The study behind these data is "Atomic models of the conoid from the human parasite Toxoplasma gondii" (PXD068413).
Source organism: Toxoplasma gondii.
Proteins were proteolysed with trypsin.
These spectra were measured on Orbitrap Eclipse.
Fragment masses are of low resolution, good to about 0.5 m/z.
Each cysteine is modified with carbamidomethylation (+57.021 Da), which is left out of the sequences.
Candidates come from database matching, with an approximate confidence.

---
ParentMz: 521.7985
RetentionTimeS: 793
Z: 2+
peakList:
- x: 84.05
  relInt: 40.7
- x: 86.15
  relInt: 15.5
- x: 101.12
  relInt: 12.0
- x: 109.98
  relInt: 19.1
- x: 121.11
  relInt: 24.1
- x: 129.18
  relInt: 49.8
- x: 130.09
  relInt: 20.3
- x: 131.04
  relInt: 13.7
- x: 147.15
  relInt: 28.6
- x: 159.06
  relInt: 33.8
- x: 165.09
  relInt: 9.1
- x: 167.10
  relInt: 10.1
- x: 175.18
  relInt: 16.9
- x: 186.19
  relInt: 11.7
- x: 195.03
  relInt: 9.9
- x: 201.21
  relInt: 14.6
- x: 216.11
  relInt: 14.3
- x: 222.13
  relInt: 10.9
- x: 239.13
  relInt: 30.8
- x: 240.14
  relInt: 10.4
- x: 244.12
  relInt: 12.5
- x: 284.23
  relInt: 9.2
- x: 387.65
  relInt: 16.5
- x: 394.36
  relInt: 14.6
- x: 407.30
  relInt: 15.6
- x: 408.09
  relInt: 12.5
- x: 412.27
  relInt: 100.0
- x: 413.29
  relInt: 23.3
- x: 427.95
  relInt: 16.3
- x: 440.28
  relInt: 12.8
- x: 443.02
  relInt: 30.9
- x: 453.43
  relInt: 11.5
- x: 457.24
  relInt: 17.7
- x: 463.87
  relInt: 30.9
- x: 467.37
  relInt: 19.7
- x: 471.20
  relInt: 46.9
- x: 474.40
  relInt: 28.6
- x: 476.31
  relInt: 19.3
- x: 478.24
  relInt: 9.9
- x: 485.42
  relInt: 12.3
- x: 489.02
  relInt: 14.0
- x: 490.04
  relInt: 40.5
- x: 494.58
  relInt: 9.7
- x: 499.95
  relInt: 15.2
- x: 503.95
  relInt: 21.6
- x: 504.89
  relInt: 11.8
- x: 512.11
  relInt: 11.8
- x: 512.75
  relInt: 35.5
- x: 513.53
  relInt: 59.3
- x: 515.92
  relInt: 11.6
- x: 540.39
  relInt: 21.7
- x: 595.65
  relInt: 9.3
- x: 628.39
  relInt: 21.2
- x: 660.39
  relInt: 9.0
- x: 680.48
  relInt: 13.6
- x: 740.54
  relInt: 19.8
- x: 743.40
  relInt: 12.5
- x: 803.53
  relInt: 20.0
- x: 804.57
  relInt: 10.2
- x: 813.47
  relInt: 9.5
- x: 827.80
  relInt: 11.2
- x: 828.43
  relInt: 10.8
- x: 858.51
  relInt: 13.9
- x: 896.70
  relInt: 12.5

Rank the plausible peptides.
TGGSSLKPPAK [99%]

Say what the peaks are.
y1 147.15, y4 412.27, y5 540.39, y7 740.54, y9++ 443.02, y10++ 471.20, b2 159.06, b3 216.11, y1-H2O 129.18, prec-H2O++ 512.75, Imm-L/I 86.15, y4 isotope 413.29

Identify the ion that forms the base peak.
The annotation at m/z 412.27 is y4, which stands for the last 4 residues (PPAK), charge 1+.

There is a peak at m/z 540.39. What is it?
The ion y5 accounts for m/z 540.39: the last 5 residues (KPPAK), charge 1+.

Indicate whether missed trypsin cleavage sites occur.
Missed cleavages: none.